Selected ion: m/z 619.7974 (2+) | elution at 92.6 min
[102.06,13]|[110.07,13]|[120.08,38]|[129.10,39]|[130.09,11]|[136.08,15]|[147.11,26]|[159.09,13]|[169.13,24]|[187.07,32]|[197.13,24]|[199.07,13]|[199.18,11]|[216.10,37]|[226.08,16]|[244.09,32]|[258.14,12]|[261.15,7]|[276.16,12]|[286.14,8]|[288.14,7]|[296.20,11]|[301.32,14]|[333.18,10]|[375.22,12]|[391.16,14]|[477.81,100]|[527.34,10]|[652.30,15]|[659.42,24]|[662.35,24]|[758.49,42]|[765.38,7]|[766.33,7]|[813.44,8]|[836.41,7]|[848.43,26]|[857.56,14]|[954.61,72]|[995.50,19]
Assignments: 147.11 y1+ +K, 276.16 y2+ +E, 375.22 y3+ +V, 662.35 y6+ +CAL, 848.43 y7+ +W, 995.50 y8+ +F, 244.09 b2+ +NE, 391.16 b3+ +F, 129.10 y1-H2O+, 130.09 y1-NH3+, 258.14 y2-H2O+, 226.08 b2-H2O+, 216.10 a2+, 288.14 internal CAL, 102.06 immonium E, 120.08 immonium F, 159.09 immonium W
Proposed peptide: NEFWCALVEK - secure
Modified residues: none
Elemental formula: C57H83N13O16S
Monoisotopic mass: 1237.5801 Da
Mass error: +0.1 ppm
Cleavages seen: 6 of 9
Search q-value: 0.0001
From protein: Calpain-5 (Capn5, O08688)
Protein positions: 156-165
Organism: Mus musculus

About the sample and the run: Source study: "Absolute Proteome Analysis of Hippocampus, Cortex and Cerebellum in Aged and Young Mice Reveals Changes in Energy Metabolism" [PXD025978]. The material is from Mus musculus. Digested with trypsin. The measurements used Q Exactive HF as the mass spectrometer and HCD for fragmentation.